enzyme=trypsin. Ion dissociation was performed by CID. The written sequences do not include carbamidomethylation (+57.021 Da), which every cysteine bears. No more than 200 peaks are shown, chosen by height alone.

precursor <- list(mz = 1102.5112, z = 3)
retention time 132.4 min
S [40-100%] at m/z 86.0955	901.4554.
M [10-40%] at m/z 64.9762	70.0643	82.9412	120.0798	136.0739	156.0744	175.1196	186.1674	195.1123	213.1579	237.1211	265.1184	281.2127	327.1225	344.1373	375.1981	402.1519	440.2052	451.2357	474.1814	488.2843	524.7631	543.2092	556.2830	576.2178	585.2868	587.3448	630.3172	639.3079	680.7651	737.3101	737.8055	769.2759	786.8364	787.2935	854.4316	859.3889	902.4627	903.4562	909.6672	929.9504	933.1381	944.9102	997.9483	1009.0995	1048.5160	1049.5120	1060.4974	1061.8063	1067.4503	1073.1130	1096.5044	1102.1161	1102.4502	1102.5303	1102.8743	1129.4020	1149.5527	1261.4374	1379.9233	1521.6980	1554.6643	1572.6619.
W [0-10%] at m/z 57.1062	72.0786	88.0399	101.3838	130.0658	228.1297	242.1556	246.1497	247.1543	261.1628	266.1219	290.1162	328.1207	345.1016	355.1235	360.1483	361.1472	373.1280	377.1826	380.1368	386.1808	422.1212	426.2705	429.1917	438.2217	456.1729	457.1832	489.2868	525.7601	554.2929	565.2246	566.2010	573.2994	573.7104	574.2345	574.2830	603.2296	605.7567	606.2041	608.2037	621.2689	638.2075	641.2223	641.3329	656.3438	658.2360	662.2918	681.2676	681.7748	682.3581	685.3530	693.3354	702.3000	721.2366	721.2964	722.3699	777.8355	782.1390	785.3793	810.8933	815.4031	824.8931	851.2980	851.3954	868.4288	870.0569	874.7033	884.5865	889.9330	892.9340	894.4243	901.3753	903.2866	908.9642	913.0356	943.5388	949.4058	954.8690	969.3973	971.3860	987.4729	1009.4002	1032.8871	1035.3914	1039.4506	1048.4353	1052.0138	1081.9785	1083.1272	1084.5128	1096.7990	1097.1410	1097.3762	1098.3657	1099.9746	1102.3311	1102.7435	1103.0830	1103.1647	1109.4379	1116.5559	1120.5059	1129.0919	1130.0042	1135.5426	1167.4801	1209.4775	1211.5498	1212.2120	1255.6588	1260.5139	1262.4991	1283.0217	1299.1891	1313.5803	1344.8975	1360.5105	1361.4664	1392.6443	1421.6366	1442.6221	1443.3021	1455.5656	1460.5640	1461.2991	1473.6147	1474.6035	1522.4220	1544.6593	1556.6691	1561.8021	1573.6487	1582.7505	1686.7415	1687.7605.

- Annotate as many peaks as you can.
  y1 (175.1196) | y3 (375.1981) | y4 (488.2843) | y5 (587.3448) | y8 (901.4554) | y8^2 (451.2357) | y9 (1048.5160) | y9^2 (524.7631) | y10 (1149.5527) | y11^2 (639.3079) | y12 (1392.6443) | y13 (1521.6980) | y14^2 (810.8933) | b2 (265.1184) | b4 (543.2092) | b5 (658.2360) | b6 (787.2935) | b10 (1261.4374) | b11 (1360.5105) | b12 (1473.6147) | b13 (1572.6619) | y11-18^2 (630.3172) | b6-18 (769.2759) | b12-18 (1455.5656) | b13-18 (1554.6643) | a2 (237.1211) | precursor-18^3 (1096.5044) | int VL (213.1579) | int QTF (377.1826) | int EDQT (474.1814) | immonium P (70.0643) | immonium V (72.0786) | immonium L/I (86.0955) | immonium D (88.0399) | immonium F (120.0798) | immonium Y (136.0739) | b2 13C (266.1219) | y4 13C (489.2868) | y8 13C (902.4627) | y9 13C (1049.5120)

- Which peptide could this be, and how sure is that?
  TYYDDEDPFDVLVLVEDQTFPGCVIEAR (confidence 99%)

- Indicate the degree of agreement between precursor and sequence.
  The calculated m/z equals 1102.5113; accordingly, the error equals -0.1 ppm.

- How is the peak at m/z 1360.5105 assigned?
  m/z 1360.5105 is due to b11, that is, the first 11 residues (TYYDDEDPFDV), charge 1+.